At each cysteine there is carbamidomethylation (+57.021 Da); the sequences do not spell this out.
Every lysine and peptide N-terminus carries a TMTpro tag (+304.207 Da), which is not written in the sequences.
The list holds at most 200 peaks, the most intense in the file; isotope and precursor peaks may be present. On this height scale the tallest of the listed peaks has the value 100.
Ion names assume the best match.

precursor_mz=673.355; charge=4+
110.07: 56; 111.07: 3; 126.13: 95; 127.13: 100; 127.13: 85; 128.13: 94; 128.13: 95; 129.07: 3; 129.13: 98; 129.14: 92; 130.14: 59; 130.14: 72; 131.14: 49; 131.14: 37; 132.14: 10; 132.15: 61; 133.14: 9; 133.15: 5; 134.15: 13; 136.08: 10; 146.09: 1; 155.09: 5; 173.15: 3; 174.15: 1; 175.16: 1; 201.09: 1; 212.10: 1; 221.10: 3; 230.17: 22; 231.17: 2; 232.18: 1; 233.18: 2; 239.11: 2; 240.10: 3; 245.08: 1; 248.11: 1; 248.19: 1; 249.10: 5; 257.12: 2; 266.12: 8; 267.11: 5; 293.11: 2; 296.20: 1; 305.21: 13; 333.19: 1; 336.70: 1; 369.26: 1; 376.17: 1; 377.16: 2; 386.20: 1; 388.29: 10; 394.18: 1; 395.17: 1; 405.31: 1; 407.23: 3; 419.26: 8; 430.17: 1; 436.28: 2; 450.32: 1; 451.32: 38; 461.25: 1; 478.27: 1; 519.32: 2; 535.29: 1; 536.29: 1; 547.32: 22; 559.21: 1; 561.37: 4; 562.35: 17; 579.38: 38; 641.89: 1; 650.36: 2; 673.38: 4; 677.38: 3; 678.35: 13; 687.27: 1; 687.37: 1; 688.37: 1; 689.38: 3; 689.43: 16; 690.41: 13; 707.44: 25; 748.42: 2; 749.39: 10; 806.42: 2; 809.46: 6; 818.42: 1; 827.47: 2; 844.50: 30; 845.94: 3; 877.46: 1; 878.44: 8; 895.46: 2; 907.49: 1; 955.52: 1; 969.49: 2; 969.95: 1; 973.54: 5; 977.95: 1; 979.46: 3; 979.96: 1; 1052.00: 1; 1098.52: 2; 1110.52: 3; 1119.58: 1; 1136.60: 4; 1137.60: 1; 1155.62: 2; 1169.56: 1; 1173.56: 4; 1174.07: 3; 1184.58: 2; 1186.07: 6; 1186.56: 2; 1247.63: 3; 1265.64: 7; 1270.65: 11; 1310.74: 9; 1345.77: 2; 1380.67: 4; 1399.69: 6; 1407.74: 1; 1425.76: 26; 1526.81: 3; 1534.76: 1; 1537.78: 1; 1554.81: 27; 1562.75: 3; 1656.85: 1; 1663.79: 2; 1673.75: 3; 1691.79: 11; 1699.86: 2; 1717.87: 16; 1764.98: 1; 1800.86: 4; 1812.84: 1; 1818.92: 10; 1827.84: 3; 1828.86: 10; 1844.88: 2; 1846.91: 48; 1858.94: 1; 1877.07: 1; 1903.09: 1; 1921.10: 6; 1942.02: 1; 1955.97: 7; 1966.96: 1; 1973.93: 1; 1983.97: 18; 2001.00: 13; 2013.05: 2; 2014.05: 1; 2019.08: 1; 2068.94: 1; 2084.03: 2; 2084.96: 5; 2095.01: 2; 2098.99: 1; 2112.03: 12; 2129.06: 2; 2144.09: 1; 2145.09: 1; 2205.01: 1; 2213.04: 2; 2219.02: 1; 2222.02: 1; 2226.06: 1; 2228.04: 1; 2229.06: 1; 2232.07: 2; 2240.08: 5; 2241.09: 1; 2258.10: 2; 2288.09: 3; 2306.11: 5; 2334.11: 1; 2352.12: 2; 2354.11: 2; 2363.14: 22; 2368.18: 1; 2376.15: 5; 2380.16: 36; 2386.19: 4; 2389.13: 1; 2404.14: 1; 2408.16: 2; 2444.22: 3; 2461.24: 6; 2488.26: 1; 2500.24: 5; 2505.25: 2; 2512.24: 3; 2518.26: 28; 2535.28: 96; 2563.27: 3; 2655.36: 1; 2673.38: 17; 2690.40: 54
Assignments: y1 (451.32); y2 (579.38); y3 (707.44); y4 (844.50); y5 (973.54); y6 (1136.60); y7 (1265.64); y8 (1380.67); y10 (1942.02); y11 (2013.05); y12 (2144.09); b1 (419.26); b2 (547.32); b3 (678.35); b4 (749.39); b5 (878.44); b6 (1310.74); b7 (1425.76); b8 (1554.81); b9 (1717.87); b10 (1846.91); b11 (1983.97); b12 (2112.03); b13 (2240.08); y2-18 (561.37); y2-17 (562.35); y3-18 (689.43); y3-17 (690.41); y4-17 (827.47); y5-18 (955.52); y5-18(2+) (478.27); y6-17 (1119.58); y7-18 (1247.63); b8-17 (1537.78); b9-18 (1699.86); b11-17 (1966.96); b12-17 (2095.01); a2 (519.32); a3 (650.36); a8 (1526.81); a10 (1818.92); a11 (1955.97); a12 (2084.03); p (2690.40); int. AE (201.09); int. EH-28 (239.11); int. DE (245.08); int. EH-18 (249.10); int. QQ (257.12); int. HQ (266.12); int. EH (267.11); int. EY (293.11); int. EHQ-18 (377.16); int. HQQ (394.18); int. EHQ (395.17); int. YEH (430.17); int. EYEH (559.21); int. EKD (677.38); int. AEKD (748.42); int. EKDE (806.42); immonium H (110.07); immonium Y (136.08); intact tag (305.21); tag reporter (126.13); tag reporter (127.13); tag reporter (127.13); tag reporter (128.13); tag reporter (128.13); tag reporter (129.13); tag reporter (129.14); tag reporter (130.14); tag reporter (130.14); tag reporter (131.14); tag reporter (131.14); tag reporter (132.14); tag reporter (132.15); tag reporter (133.14); tag reporter (133.15); tag reporter (134.15); immonium H+i (111.07); y6+i (1137.60); y11+i (2014.05); y12+i (2145.09); b13+i (2241.09)
Proposed peptides:
#1 NQMAEKDEYEHQQK	almost certain, 99%
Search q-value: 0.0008
Source protein: Heat shock cognate 71 kDa protein-like (LOC103059585, A0A9F2WEE5)
Species: Python bivittatus
Neutral mass: 2689.391 Da

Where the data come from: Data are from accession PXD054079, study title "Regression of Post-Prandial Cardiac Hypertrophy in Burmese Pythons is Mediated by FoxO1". Taxon: Python bivittatus. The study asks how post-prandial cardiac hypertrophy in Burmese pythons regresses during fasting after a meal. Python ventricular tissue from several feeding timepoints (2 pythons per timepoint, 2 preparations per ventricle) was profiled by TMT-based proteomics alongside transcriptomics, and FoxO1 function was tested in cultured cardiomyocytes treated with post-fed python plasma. Sample conditions: material: heart ventricle tissue; mixed: pooled feeding timepoints (TMT multiplex). Protease used: trypsin. These spectra were measured on Q Exactive HF-X. Where isotope peaks gave a fragment's charge, it was converted to its singly charged m/z.